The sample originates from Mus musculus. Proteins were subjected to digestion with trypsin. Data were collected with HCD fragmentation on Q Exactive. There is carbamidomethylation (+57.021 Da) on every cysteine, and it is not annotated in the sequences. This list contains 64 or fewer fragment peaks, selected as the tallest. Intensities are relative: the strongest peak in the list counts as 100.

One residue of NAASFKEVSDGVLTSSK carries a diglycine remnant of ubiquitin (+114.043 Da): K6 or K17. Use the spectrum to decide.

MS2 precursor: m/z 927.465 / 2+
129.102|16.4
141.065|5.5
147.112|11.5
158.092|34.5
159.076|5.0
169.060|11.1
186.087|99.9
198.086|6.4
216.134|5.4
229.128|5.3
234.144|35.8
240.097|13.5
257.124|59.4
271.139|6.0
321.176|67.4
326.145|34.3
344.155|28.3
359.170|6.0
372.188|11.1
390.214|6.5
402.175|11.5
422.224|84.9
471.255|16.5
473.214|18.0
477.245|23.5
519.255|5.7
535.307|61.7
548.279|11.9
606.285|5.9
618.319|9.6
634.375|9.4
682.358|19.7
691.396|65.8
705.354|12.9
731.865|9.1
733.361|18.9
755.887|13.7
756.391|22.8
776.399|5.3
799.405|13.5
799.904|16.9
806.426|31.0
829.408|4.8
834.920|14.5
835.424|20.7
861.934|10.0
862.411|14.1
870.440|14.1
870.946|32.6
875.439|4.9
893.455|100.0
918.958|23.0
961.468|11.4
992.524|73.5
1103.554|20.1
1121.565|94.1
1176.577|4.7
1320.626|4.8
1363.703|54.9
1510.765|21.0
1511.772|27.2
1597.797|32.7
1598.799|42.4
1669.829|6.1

Supporting ion data: y4 at 422.224, y9 at 893.455 and y11 at 1121.565. Fit: K6, not K17. Site assignment: K6 (NAASFK(gg)EVSDGVLTSSK).

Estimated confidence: near certain, 99%
What each peak is:
y9 893.455
b2 186.087
y11 1121.565
y4 422.224
y10 992.524
y3 321.176
y7 691.396
y5 535.307
b3 257.124
y12 1363.703
y14 M+1 1598.799
y2 234.144
a2 158.092
b4-H2O 326.145
y14 1597.797
y8 806.426
b4 344.155
y13 M+1 1511.772
int(SFK(gg)) 477.245
precursor-NH3^2 918.958
y13^2 M+1 756.391
y13 1510.765
y15^2 M+1 835.424
y11-H2O 1103.554
y12^2 682.358
b6 733.361
b5-H2O 473.214
y14^2 M+1 799.904
int(K(gg)EV) 471.255
y1-H2O 129.102
y15^2 834.920
b7 862.411
y16^2 870.440
y13^2 755.887
b3-NH3 240.097
y14^2 799.405
int(ASFK(gg)) 548.279
y1 147.112
b8 961.468
b2-NH3 169.060
int(K(gg)E) 372.188
y16-NH3^2 861.934
int(FK(gg)EV) 618.319
y6 634.375
int(FK(gg)) 390.214
int(SFK(gg)E) 606.285
int(FK(gg)E) 519.255
int(AS-H2O) 141.065
y2-H2O 216.134
a3 229.128
int(AS) 159.076
y9-H2O 875.439